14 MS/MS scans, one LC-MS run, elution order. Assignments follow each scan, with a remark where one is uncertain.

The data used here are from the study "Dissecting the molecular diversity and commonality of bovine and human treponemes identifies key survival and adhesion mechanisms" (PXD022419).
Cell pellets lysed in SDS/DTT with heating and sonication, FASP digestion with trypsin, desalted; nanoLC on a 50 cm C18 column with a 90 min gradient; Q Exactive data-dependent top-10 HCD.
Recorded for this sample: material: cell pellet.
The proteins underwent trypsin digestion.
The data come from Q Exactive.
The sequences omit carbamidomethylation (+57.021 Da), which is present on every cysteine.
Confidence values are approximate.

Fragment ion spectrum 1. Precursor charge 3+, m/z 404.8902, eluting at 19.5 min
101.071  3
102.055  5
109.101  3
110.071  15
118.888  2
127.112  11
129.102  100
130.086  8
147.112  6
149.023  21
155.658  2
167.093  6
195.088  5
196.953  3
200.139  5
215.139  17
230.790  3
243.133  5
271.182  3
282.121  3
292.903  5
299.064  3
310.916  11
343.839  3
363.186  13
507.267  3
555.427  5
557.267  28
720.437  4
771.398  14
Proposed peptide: AKLETIGHSEK
Confidence in the match: good, 90%
Fragment assignments: 102.06: imm. E, 110.07: imm. H, 129.10: y1-H2O, 130.09: y1-NH3, 147.11: y1, 200.14: b2, 282.12: int(GHS), 363.19: y3, 507.27: y9++, 557.27: y5, 771.40: y7

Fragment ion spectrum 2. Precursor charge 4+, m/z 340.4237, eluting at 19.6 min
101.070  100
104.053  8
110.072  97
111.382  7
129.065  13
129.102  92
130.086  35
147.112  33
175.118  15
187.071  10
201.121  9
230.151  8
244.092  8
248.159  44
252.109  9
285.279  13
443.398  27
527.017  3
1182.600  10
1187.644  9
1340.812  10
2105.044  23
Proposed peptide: not identified

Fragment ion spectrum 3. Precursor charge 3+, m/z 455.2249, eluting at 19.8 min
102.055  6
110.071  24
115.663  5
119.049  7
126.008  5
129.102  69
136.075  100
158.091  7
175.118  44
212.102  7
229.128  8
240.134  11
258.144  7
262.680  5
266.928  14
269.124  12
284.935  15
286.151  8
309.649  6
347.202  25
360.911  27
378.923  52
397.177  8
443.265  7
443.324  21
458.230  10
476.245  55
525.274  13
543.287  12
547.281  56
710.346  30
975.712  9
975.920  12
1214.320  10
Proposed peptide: EKPNGQYAETAR
Confidence in the match: firm, 98%
Fragment assignments: 102.06: a1, 136.08: imm. Y, 158.09: y1-NH3, 175.12: y1, 212.10: int(PN), 229.13: y2-NH3, 240.13: b2-H2O, 258.14: b2, 269.12: int(PNG), 347.20: y3, 458.23: y4-H2O, 476.25: y4, 547.28: y5, 710.35: y6

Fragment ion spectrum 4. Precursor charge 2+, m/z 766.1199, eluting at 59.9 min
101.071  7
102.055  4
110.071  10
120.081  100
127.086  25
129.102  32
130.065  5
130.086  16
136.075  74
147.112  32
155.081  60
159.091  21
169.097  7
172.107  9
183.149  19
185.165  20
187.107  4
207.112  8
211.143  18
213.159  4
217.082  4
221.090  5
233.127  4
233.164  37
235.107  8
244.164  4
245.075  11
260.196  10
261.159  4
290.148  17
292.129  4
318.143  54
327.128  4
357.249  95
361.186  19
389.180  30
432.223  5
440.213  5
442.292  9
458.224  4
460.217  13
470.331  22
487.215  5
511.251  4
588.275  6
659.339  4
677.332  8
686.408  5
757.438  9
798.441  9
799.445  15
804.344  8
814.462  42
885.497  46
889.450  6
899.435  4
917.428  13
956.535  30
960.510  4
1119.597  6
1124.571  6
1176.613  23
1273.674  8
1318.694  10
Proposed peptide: no confident match

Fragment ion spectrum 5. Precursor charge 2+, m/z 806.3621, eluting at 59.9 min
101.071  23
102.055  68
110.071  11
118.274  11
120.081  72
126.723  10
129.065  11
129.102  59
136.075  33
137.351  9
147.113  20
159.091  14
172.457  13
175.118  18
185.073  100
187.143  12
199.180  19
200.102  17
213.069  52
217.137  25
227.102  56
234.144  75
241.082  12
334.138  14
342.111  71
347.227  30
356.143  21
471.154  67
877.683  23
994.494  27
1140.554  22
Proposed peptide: not identified

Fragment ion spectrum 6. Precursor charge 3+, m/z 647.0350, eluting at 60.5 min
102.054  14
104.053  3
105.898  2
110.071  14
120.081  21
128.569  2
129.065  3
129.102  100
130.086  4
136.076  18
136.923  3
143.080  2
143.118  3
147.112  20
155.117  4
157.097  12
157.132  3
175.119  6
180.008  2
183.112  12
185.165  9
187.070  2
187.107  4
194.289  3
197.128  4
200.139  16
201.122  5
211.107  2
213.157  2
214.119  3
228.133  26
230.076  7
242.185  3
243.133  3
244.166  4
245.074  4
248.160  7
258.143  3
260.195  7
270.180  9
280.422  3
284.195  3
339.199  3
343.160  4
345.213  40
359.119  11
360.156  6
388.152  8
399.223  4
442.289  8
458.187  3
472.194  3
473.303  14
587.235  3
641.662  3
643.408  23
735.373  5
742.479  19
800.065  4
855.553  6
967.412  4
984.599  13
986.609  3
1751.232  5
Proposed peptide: no confident match

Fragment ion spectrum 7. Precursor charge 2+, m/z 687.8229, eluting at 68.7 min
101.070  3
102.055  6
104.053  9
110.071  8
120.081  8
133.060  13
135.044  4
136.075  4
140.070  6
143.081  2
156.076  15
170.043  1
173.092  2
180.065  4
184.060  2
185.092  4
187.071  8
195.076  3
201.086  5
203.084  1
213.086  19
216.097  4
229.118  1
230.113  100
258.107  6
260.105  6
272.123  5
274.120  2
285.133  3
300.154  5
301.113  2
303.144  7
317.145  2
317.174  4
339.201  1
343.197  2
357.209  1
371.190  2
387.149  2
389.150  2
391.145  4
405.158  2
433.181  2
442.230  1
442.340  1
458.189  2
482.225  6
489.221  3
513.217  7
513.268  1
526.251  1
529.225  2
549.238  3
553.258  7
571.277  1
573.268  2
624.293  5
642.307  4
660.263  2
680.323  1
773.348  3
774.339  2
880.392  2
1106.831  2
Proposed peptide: no confident match

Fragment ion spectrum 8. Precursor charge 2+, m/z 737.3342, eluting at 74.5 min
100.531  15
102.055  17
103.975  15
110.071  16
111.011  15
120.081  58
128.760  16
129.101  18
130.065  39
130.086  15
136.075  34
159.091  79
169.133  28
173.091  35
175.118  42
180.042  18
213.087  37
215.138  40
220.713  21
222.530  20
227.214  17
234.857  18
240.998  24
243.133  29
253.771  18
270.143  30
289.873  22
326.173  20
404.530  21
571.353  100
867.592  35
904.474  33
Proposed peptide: unidentified

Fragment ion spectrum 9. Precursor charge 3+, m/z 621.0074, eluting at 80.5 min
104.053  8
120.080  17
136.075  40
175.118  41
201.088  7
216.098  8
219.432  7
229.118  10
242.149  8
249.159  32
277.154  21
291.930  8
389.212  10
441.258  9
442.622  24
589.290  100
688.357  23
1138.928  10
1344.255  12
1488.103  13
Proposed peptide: LYIQVEVSQLVAEVDR
Confidence in the match: good, 90%
Fragment assignments: 136.08: imm. Y, 175.12: y1, 216.10: int(SQ), 229.12: int(VE), 242.15: int(IQ), 249.16: a2, 277.15: b2, 389.21: y3, 589.29: y5, 688.36: y6

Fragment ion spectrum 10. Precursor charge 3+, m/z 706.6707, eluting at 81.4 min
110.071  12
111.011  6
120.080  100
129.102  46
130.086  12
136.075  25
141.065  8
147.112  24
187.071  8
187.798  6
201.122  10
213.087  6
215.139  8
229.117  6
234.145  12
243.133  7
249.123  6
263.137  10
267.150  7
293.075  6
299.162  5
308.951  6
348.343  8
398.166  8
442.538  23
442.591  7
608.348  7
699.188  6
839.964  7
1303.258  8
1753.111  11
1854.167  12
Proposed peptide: no reliable match

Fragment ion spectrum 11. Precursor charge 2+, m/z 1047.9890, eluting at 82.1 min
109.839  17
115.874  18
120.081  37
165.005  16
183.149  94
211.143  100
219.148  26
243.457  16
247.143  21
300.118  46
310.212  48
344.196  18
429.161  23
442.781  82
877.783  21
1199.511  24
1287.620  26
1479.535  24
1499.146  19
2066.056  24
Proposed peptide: no confident match

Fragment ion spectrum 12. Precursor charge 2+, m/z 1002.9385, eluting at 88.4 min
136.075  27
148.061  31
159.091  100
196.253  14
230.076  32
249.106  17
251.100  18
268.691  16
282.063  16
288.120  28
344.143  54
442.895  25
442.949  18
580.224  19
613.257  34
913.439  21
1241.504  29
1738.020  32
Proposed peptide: DDIWTVYDYSVDNLGTE
Confidence in the match: tentative, 60%
Fragment assignments: 136.08: imm. Y, 148.06: y1, 159.09: imm. W, 230.08: int(DN), 249.11: y2, 251.10: int(YS), 288.12: y3-H2O, 344.14: b3, 613.26: b5-H2O

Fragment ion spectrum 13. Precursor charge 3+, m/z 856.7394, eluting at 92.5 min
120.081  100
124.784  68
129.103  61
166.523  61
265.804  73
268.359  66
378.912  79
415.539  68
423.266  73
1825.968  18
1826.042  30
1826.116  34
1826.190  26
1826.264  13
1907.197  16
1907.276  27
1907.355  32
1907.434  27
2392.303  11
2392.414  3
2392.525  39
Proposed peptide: unidentified

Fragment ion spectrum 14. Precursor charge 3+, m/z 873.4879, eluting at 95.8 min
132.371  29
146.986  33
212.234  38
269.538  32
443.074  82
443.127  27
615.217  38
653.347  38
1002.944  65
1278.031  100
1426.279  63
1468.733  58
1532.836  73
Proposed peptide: no peptide assigned